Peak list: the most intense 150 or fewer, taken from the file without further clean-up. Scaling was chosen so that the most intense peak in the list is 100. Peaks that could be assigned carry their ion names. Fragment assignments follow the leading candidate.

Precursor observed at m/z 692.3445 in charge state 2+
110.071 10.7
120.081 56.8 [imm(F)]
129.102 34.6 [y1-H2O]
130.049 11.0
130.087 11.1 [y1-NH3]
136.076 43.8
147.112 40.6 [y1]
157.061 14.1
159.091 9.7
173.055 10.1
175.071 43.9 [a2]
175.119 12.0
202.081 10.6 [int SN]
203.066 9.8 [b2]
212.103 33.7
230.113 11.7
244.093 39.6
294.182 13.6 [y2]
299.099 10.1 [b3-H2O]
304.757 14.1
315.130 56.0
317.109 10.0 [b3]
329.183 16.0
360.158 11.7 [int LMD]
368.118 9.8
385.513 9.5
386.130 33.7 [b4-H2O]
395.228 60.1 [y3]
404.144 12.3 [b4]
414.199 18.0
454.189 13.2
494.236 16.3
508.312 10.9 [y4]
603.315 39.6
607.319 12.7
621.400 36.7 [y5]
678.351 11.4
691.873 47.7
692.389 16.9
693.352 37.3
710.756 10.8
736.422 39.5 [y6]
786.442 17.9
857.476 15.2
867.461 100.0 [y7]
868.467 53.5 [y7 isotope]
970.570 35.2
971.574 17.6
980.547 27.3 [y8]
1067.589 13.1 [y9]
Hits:
#1 DSNSLMDLLTFK [99%]
Mods: none
Formula: C60H98N14O21S
Calculated monoisotopic mass: 1382.6752 Da
Mass error: -0.5 ppm
Share of listed intensity explained: 51%
Bonds covered: 10 of 11
Source protein: chorismate mutase (SHCRBa_269_K20_R_240, A0A059Q1G9)
Measured neutral mass: 1382.674 Da
Order not fixed by the main ion series: D1-S2

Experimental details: Digestion of the proteins employed trypsin. Which instrument? Q Exactive.